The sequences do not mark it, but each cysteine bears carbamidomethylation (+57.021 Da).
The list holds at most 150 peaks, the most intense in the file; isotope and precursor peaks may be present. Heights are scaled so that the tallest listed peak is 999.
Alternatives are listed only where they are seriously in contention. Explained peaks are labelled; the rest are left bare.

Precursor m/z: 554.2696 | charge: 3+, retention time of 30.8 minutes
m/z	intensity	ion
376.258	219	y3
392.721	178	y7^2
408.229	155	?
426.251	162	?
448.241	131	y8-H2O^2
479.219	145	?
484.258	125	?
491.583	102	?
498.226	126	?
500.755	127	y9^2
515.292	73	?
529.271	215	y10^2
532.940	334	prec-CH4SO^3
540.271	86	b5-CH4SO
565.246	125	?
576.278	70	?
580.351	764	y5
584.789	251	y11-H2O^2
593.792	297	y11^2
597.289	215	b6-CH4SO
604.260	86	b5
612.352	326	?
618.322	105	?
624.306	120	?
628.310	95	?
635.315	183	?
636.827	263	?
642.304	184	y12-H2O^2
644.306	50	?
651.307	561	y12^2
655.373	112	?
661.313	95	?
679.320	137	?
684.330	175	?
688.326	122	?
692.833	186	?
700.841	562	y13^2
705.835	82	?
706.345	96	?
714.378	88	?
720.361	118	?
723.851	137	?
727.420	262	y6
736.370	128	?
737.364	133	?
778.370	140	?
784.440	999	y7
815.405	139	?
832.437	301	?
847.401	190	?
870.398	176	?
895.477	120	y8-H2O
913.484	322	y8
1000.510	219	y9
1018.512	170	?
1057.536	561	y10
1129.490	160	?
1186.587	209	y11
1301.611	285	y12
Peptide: M(ox)IVDEGSEGFGFTKK
Confidence in the match: 99%
Modifications: oxidation on M1
Backbone bonds with an ion: 10 of 14
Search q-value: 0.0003

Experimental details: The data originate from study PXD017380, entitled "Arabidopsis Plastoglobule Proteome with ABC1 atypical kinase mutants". In terms of species, the sample is from Arabidopsis thaliana. Recorded for this sample: strain: Col-0; time: 2.5 weeks growth; medium: soil, 16 hour photoperiod. Proteins were cut into peptides with trypsin. For these measurements the instrument was Q Exactive.